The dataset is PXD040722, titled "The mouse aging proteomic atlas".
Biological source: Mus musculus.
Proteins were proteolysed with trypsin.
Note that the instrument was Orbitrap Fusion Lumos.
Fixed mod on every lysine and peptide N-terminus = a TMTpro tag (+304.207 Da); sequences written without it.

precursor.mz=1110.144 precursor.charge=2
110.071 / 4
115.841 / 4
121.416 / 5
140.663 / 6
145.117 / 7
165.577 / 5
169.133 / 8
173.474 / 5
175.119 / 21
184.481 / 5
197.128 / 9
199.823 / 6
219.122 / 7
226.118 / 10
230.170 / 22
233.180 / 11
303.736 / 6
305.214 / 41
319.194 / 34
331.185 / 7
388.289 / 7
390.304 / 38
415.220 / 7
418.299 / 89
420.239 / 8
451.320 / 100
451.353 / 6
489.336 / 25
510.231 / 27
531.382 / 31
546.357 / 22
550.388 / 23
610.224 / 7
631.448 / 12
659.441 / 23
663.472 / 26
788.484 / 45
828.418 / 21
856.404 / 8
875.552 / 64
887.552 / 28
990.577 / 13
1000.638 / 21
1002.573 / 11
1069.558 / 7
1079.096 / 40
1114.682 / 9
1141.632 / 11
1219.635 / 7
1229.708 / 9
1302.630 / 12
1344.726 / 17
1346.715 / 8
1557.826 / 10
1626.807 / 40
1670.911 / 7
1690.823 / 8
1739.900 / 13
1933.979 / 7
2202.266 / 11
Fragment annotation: 451.320 (y1), 418.299 (b1), 875.552 (y5), 788.484 (b5), 305.214 (cleaved tag), 390.304 (a1), 887.552 (b6), 663.472 (y3), 489.336 (b2), 550.388 (y2), 659.441 (b4), 546.357 (b3), 1000.638 (b7), 1344.726 (b10), 990.577 (y6), 631.448 (a4), 1229.708 (b9), 1114.682 (b8)
Best hit: LAGLEVLNDDPDLVK (confidence 99%)
PTMs: only the fixed ones | Monoisotopic mass: 2218.2706 Da | Explained intensity: 55% | Backbone bonds with an ion: 13 of 14 | Measured neutral mass: 2218.273 Da | Stretches of unproven order: P11-D12